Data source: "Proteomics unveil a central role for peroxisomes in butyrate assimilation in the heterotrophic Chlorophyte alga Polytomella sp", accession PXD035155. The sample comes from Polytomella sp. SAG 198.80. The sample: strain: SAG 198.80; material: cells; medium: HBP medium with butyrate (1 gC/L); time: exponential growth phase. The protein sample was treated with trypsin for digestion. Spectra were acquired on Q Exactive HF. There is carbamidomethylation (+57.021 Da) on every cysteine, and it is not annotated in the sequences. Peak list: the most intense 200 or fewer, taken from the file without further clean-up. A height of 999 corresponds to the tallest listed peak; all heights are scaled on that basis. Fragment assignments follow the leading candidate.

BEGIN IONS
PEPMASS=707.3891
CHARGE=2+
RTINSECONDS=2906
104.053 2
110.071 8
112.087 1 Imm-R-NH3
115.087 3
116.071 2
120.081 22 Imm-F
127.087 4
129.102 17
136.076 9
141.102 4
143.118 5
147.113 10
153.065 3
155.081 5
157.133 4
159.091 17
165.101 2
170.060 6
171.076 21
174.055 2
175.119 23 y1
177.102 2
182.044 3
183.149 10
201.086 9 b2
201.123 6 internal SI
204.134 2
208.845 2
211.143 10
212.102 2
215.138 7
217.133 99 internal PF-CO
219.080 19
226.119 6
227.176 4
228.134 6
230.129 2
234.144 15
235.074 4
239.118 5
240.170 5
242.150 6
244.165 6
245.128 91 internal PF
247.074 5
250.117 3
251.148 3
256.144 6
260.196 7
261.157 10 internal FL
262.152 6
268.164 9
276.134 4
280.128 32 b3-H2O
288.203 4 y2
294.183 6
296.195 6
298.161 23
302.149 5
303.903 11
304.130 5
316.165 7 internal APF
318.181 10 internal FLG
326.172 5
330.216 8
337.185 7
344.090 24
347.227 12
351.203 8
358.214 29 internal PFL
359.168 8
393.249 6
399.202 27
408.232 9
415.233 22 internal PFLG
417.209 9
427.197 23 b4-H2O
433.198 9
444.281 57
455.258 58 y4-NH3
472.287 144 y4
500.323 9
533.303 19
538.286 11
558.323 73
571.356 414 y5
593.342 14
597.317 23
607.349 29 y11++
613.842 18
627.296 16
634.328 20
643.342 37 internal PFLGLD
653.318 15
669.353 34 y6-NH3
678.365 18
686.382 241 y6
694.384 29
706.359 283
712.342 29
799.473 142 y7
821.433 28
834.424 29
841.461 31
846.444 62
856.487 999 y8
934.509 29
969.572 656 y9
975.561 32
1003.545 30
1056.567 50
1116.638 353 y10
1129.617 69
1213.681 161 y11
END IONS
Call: EAPFLGLDVPSIR
Chance of being right: 99%
Chemical formula: C65H104N16O19
Explained intensity: 71%
Bond coverage: 10 of 12
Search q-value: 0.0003
Neutral mass: 1412.764 Da